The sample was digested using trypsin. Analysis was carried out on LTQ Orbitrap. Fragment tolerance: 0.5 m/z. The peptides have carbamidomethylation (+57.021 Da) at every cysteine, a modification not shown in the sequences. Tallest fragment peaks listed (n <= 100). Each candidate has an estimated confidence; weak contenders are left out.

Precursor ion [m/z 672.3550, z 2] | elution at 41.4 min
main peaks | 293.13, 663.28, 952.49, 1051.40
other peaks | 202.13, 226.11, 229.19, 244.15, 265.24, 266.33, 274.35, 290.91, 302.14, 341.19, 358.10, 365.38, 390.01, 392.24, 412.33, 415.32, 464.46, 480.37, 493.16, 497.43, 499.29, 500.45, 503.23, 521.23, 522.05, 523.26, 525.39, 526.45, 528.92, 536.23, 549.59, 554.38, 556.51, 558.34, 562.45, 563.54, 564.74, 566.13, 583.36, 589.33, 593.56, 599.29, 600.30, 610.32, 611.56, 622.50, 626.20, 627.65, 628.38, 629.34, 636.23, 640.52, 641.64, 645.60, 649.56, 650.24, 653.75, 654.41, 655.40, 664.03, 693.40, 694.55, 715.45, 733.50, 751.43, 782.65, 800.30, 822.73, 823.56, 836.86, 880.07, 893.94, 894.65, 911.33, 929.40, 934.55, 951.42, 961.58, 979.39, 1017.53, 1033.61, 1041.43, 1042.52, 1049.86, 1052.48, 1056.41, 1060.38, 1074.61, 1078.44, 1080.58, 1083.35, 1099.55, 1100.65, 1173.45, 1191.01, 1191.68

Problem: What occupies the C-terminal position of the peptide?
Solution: K, lysine.

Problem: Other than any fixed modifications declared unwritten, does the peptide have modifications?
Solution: Yes, namely a heavy SILAC label on K11.

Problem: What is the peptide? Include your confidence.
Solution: YEVEETEVVIK(+6) - very high, 99%

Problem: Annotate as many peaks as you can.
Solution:
ion	m/z
y9	1051.40
parent-18^2+	663.28
y8	952.49
b2	293.13
y7	823.56
a2	265.24
y6	694.55
b9	1078.44
b4	521.23
b10	1191.68
y5	593.56
y3	365.38
y4	464.46
b3	392.24
b5	650.24
b8	979.39
y8-18	934.55
y9-18	1033.61
b8-18	961.58
b4 isotope	522.05
b6	751.43
y9 isotope	1052.48

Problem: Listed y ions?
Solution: y3, y4, y5, y6, y7, y8 and y9.

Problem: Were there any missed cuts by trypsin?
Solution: No missed cleavages.

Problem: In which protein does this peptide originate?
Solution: Caldesmon 1 (Cald1, E9QA15), residues 160 to 170.